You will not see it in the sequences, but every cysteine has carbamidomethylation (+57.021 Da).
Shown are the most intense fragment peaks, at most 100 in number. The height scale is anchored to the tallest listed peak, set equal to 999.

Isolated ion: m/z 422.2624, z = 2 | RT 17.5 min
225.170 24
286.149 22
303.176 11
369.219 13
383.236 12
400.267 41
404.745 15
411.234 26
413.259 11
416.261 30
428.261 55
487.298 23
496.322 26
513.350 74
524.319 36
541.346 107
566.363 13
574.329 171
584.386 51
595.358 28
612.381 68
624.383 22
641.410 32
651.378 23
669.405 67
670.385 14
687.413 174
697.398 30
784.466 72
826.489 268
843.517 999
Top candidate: RLSALAGR
Match confidence: very strong, 99%
Calculated mass: 842.5086 Da | Mass error: +1.9 ppm | Explained intensity: 80% | Backbone bonds with an ion: 7 of 7
Fragment ions: 286.15 y3-NH3+ | 303.18 y3+ | 400.27 a4+ | 411.23 b4-NH3+ | 413.26 prec-H2O++ | 416.26 y4+ | 428.26 b4+ | 487.30 y5+ | 513.35 a5+ | 524.32 b5-NH3+ | 541.35 b5+ | 574.33 y6+ | 584.39 a6+ | 595.36 b6-NH3+ | 612.38 b6+ | 641.41 a7+ | 669.41 b7+ | 670.39 y7-NH3+ | 687.41 y7+ | 843.52 prec+

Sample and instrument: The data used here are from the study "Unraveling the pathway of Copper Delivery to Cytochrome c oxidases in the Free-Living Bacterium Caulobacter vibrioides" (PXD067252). The sample analysed here came from Caulobacter vibrioides NA1000. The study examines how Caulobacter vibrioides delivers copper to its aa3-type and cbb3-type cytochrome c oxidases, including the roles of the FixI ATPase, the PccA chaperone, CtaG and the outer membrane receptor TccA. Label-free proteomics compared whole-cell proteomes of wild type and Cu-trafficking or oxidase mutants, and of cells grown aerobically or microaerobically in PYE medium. Conditions of this sample: strain: NA1000; material: whole cells. Enzyme used for proteolysis: trypsin. The mass spectrometer used for acquisition was timsTOF Pro.